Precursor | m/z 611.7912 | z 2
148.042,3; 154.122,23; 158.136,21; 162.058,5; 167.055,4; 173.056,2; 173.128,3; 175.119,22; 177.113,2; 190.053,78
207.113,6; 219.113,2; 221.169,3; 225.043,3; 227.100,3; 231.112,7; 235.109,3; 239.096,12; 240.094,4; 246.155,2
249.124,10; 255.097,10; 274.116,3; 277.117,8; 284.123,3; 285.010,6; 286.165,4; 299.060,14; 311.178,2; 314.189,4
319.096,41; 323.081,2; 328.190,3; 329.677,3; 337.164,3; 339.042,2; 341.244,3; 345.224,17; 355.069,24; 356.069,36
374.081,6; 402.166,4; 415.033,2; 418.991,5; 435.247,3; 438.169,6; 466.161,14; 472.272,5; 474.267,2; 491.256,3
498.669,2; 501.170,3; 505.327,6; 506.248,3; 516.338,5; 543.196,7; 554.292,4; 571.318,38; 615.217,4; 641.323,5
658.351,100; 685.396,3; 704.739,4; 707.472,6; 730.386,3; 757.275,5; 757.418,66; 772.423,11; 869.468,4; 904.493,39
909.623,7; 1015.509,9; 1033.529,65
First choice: (+42.01)-M(+15.99)EFVSPEGLR
Estimated confidence: near certain, 99%
Close rivals: none
Molecular formula: C53H83N13O18S | Bonds covered: 8 of 9 | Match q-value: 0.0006 | Neutral mass: 1221.568 Da
Identified fragments:
162.058	a1+
175.119	y1+
190.053	b1+
227.100	PE internal
249.124	EF-CO internal
255.097	b2-CH4SO+
277.117	EF internal
284.123	PEG internal
286.165	y5++
319.096	b2+
329.677	y6++
345.224	y3+
402.166	b3-CH4SO+
438.169	a3+
466.161	b3+
474.267	y4+
554.292	y5-NH3+
571.318	y5+
641.323	y6-NH3+
658.351	y6+
757.418	y7+
904.493	y8+
1033.529	y9+

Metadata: The sample was obtained from Chlamydomonas reinhardtii. The peptides result from digestion with trypsin. What were the spectra measured on? Q Exactive HF.